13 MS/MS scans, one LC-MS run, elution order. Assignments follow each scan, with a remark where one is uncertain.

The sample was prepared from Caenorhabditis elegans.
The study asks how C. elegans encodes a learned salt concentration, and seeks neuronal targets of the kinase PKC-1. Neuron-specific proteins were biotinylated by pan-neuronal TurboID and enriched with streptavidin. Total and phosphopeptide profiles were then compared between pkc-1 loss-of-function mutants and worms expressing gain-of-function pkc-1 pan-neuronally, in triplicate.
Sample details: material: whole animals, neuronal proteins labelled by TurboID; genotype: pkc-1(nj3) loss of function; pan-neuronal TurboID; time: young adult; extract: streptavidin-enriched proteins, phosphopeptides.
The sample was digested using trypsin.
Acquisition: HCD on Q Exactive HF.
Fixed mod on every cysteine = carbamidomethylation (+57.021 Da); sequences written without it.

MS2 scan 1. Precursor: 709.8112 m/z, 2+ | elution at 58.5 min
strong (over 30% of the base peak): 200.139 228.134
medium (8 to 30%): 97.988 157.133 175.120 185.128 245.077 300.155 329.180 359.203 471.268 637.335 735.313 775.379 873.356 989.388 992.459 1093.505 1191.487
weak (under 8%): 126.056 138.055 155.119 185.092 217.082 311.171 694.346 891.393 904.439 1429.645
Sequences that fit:
1. NITTSSTTSS[Phospho]PSR, low, 40%
2. NITTS[Phospho]STTSSPSR, very low, 15%
3. NITTSS[Phospho]TTSSPSR, very low, 15%
4. NITTSST[Phospho]TSSPSR, very low, 10%
Assigned peaks for the first candidate: 175.120 -> y1, 359.203 -> y3, 989.388 -> y9, 1191.487 -> y11, 228.134 -> b2, 329.180 -> b3, 992.459 -> y10-H3PO4, 1093.505 -> y11-H3PO4, 311.171 -> b3-H2O, 200.139 -> a2, 185.092 -> int. PS

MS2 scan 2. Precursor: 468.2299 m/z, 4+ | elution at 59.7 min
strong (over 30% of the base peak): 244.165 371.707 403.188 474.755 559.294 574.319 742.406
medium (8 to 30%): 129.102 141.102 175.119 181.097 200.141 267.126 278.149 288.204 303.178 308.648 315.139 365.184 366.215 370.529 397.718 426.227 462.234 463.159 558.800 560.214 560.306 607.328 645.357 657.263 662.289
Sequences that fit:
1. S[Phospho]PPTPPPPAPGPHKEQR, moderate, 75%
2. SPPT[Phospho]PPPPAPGPHKEQR, very low, 20%
Assigned peaks for the first candidate: 175.119 -> y1, 303.178 -> y2, 397.718 -> y6^2+, 426.227 -> y7^2+, 474.755 -> y8^2+, 558.800 -> y10^2+, 607.328 -> y11^2+, 463.159 -> b4, 560.214 -> b5, 657.263 -> b6, 365.184 -> b4-H3PO4, 462.234 -> b5-H3PO4, 559.294 -> b6-H3PO4

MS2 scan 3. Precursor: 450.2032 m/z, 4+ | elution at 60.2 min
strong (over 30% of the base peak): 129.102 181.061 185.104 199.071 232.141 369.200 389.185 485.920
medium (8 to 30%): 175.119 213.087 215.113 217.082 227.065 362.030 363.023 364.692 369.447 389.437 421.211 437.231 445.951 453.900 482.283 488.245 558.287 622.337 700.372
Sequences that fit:
1. EDPDKYRSTGS[Phospho]LHGR, very low, 35%
2. EDPDKYRS[Phospho]TGSLHGR, very low, 30%
3. EDPDKYRST[Phospho]GSLHGR, very low, 25%
Assigned peaks for the first candidate: 175.119 -> y1, 232.141 -> y2, 369.200 -> y3, 185.104 -> y3^2+, 482.283 -> y4, 389.185 -> y13^4+, 215.113 -> y2-NH3, 558.287 -> y10-H3PO4^2+, 622.337 -> y11-H3PO4^2+, 227.065 -> b2-H2O, 217.082 -> a2, 445.951 -> prec-NH3^4+, 213.087 -> int. DP, 389.437 -> y13^4+ 13C

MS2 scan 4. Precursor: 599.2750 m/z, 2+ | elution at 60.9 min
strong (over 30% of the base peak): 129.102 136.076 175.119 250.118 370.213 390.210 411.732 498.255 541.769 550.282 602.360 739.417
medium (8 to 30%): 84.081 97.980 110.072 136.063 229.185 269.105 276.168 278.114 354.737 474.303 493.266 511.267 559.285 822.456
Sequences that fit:
1. NYT[Phospho]HQVVTR, very high, 99%
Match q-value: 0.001
Assigned peaks: 175.119 -> y1, 276.168 -> y2, 474.303 -> y4, 602.360 -> y5, 739.417 -> y6, 370.213 -> y6^2+, 278.114 -> b2, 822.456 -> y7-H3PO4, 411.732 -> y7-H3PO4^2+, 493.266 -> y8-H3PO4^2+, 250.118 -> a2, 550.282 -> prec-H3PO4^2+, 110.072 -> immonium H, 136.076 -> immonium Y

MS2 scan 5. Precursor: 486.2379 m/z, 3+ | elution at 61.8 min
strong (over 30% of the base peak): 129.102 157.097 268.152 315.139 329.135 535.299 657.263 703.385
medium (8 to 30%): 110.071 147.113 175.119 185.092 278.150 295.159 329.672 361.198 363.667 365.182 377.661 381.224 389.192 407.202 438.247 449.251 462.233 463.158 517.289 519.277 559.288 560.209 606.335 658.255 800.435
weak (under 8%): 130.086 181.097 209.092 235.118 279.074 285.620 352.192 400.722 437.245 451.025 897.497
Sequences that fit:
1. SPPT[Phospho]PPPPAPGPHK, moderate, 70%
2. S[Phospho]PPTPPPPAPGPHK, very low, 25%
Assigned peaks for the first candidate: 147.113 -> y1, 381.224 -> y3, 438.247 -> y4, 535.299 -> y5, 268.152 -> y5^2+, 606.335 -> y6, 703.385 -> y7, 352.192 -> y7^2+, 800.435 -> y8, 400.722 -> y8^2+, 897.497 -> y9, 449.251 -> y9^2+, 185.092 -> b2, 463.158 -> b4, 560.209 -> b5, 657.263 -> b6, 129.102 -> y1-H2O, 130.086 -> y1-NH3, 295.159 -> y6-NH3^2+, 365.182 -> b4-H3PO4, 462.233 -> b5-H3PO4, 559.288 -> b6-H3PO4, 157.097 -> a2, 235.118 -> int. PH, 279.074 -> int. PT[Phospho], 389.192 -> int. PGPH, 110.071 -> immonium H

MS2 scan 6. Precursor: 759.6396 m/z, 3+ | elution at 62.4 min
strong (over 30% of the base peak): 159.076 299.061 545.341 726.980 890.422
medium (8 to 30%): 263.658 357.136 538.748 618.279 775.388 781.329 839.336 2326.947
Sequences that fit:
1. SASEKDVS[Phospho]DSDDADDDERLK, low, 60%
2. SASEKDVSDS[Phospho]DDADDDERLK, very low, 25%
Assigned peaks for the first candidate: 545.341 -> y4, 775.388 -> y6, 890.422 -> y7, 538.748 -> y9^2+, 159.076 -> b2, 618.279 -> b6, 781.329 -> y14-H3PO4^2+, 357.136 -> b4-H2O, 726.980 -> prec-H3PO4^3+

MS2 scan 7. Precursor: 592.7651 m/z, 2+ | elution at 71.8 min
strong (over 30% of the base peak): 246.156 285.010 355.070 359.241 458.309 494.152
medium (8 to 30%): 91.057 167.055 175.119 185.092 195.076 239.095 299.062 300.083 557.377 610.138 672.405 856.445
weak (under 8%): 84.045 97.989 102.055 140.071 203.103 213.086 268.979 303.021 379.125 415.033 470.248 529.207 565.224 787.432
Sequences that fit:
1. ETS[Phospho]DDVVIAR, high, 85%
2. ET[Phospho]SDDVVIAR, very low, 10%
Assigned peaks for the first candidate: 175.119 -> y1, 246.156 -> y2, 359.241 -> y3, 458.309 -> y4, 557.377 -> y5, 672.405 -> y6, 787.432 -> y7, 213.086 -> b2-H2O, 610.138 -> b5-H2O, 102.055 -> a1, 203.103 -> a2, 84.045 -> immonium E-H2O

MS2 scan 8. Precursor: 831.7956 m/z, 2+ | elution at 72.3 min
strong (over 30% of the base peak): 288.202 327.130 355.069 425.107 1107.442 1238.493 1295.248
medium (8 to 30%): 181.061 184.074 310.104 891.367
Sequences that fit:
1. S[Phospho]QEMSEEDEDDLR, high, 90%
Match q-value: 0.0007
Assigned peaks: 288.202 -> y2, 891.367 -> y7, 1107.442 -> y9, 1238.493 -> y10, 425.107 -> b3, 327.130 -> b3-H3PO4

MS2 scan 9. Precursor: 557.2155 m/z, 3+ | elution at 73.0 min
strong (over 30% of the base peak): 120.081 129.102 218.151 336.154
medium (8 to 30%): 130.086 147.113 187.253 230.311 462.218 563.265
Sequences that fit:
1. SSKEDS[Phospho]MDFTDEAK, low, 40%
2. SS[Phospho]KEDSMDFTDEAK, very low, 30%
3. S[Phospho]SKEDSMDFTDEAK, very low, 20%
Assigned peaks for the first candidate: 147.113 -> y1, 218.151 -> y2, 462.218 -> y4, 563.265 -> y5, 129.102 -> y1-H2O, 130.086 -> y1-NH3, 120.081 -> immonium F

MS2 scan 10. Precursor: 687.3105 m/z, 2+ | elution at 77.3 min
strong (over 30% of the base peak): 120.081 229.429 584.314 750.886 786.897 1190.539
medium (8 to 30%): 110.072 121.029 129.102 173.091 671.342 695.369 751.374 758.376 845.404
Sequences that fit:
1. IS[Phospho]FTSSSPSPQR, low, 60%
2. ISFT[Phospho]SSSPSPQR, very low, 30%
Assigned peaks for the first candidate: 584.314 -> y5, 671.342 -> y6, 758.376 -> y7, 845.404 -> y8, 120.081 -> immonium F

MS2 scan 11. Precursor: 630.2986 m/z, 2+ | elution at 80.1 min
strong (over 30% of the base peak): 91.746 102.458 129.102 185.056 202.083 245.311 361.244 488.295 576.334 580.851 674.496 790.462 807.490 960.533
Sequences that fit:
1. SNS[Phospho]TTISQLTK, moderate, 65%
2. SNST[Phospho]TISQLTK, very low, 20%
Assigned peaks for the first candidate: 361.244 -> y3, 576.334 -> y5, 790.462 -> y7, 202.083 -> b2, 129.102 -> y1-H2O, 960.533 -> y9-H3PO4, 185.056 -> b2-NH3

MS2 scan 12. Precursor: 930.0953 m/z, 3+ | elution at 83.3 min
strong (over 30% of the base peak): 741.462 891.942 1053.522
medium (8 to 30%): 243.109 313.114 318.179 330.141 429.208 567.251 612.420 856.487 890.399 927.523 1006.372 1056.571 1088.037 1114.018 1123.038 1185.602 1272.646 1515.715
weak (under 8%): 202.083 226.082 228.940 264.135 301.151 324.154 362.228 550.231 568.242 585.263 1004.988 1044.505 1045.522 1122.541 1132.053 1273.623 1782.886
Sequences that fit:
1. VSNQSS[Phospho]PPEPAVNESEEADEPVLKR, high, 95%
Assigned peaks: 612.420 -> y5, 741.462 -> y6, 856.487 -> y7, 927.523 -> y8, 1056.571 -> y9, 1185.602 -> y10, 1272.646 -> y11, 1515.715 -> y13, 1782.886 -> y16, 891.942 -> y16^2+, 1004.988 -> y18^2+, 1053.522 -> y19^2+, 301.151 -> b3, 429.208 -> b4, 1006.372 -> b9, 362.228 -> y6-H2O^2+, 1044.505 -> y19-H2O^2+, 1088.037 -> y20-H3PO4^2+, 585.263 -> b6-H3PO4, 202.083 -> int. SN, 243.109 -> int. NQ, 324.154 -> int. PPE, 330.141 -> int. SNQ

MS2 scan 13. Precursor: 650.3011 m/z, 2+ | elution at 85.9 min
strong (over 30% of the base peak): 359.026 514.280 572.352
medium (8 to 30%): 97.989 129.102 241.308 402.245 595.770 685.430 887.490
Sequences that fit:
1. SSS[Phospho]ASDLGIINR, low, 55%
2. S[Phospho]SSASDLGIINR, very low, 15%
3. SS[Phospho]SASDLGIINR, very low, 15%
Assigned peaks for the first candidate: 402.245 -> y3, 572.352 -> y5, 685.430 -> y6, 887.490 -> y8, 514.280 -> y10-H3PO4^2+